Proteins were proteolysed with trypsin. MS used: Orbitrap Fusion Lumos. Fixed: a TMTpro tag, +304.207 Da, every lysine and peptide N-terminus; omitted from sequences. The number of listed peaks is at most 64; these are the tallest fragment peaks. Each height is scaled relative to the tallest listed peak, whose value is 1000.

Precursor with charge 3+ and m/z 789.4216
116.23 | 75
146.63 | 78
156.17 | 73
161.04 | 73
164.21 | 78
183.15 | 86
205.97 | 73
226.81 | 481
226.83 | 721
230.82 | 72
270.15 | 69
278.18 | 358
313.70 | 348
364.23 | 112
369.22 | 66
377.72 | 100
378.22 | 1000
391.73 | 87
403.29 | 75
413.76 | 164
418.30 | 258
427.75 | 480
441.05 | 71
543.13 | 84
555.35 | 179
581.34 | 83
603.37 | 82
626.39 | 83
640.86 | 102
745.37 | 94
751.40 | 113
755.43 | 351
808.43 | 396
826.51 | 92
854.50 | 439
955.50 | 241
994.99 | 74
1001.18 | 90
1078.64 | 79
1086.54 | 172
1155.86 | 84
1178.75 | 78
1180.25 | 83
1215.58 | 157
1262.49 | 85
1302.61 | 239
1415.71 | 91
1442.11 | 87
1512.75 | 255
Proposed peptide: IHAEVPLSEMFGYATQLR (prob. 99%)
Error: +0.2 ppm; Cleavages seen: 12 of 17; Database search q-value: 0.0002; Measured neutral mass: 2365.243 Da
Fragment matches:
751.40	y6
808.43	y7
955.50	y8
1086.54	y9
1215.58	y10
1302.61	y11
1415.71	y12
1512.75	y13
418.30	b1
555.35	b2
278.18	b2^2
626.39	b3
313.70	b3^2
755.43	b4
378.22	b4^2
854.50	b5
427.75	b5^2
640.86	b9^2
369.22	b4-H2O^2
826.51	a5